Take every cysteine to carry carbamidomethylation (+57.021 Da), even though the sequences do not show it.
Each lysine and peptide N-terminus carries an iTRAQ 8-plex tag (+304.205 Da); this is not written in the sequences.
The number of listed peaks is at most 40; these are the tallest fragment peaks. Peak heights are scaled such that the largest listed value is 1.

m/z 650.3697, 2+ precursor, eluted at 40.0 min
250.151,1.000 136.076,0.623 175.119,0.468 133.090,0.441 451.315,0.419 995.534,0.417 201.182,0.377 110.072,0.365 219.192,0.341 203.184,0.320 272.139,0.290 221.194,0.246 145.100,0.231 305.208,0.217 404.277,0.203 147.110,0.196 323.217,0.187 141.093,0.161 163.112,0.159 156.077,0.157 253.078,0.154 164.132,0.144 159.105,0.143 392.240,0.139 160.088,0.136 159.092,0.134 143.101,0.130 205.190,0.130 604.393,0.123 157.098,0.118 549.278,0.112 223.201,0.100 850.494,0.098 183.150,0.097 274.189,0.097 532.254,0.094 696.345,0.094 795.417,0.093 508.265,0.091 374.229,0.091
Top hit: SIVFPNYR
Certainty: almost certain, 99%
Mods: only the fixed ones
Elemental formula: C54[13C]7H94N15[15N]O15
Monoisotopic mass: 1298.7290 Da
Mass error: -3.2 ppm
Intensity explained: 19%
Bonds covered: 5 of 7
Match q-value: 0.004
Source protein: Acylamino-acid-releasing enzyme (C7M84_013419, A0A423SW39)
Position in protein: 469-476
Organism: Penaeus vannamei
Specificity: one end was not made by the enzyme
Order taken from the database: P5-Y7
Peak labels:
y1+: 175.119
y4+: 549.278
y5+: 696.345
y6+: 795.417
b1+: 392.240
b3+: 604.393
y4-NH3+: 532.254
immonium Y: 136.076

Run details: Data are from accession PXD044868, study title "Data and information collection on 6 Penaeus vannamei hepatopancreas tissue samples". The sample is from Penaeus vannamei. Recorded for this sample: material: hepatopancreas; treatment: white spot syndrome virus infection; time: 12 h post infection. Proteins were cut into peptides with trypsin. Instrument | Q Exactive HF.